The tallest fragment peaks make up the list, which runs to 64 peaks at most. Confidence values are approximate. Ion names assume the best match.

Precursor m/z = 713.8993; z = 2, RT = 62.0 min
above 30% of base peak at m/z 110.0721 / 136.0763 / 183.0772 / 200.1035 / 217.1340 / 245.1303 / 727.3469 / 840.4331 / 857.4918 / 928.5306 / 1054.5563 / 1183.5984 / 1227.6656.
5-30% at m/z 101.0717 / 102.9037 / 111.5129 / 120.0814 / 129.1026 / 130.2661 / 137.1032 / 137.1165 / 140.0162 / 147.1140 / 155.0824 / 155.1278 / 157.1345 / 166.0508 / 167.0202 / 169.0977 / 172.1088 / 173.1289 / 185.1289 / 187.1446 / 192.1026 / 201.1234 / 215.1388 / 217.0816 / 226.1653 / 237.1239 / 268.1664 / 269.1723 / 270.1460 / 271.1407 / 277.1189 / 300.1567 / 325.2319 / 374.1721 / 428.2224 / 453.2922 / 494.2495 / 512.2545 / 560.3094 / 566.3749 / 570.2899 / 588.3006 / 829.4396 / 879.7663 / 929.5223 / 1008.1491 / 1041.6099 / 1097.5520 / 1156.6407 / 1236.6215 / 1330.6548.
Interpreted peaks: 155.13 y1 | 226.17 y2 | 325.23 y3 | 453.29 y4 | 566.37 y5 | 857.49 y7 | 928.53 y8 | 1041.61 y9 | 1156.64 y10 | 1227.67 y11 | 200.10 b2 | 271.14 b3 | 570.29 b6 | 137.12 y1-H2O | 183.08 b2-NH3 | 1183.60 b11-H2O | 172.11 a2 | 300.16 internal ADL | 101.07 Imm-Q | 136.08 Imm-Y
Likeliest peptide: AQADLAYQLQVAK(+8)
Conf.: good
PTMs: a heavy SILAC label on K13; Elemental formula: C57[13C]6H103N15[15N]2O20; Monoisotopic mass: 1425.7707 Da; Explained intensity: 42%; Bond coverage: 10 of 12

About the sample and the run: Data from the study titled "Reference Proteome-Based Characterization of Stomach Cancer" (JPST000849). Sample from Homo sapiens. Sample details: strain: SNU-16; material: cells; health: stomach cancer; fraction: fraction 6. The digesting enzyme was trypsin. The fragmentation method was HCD, and the measurements were made on Q Exactive.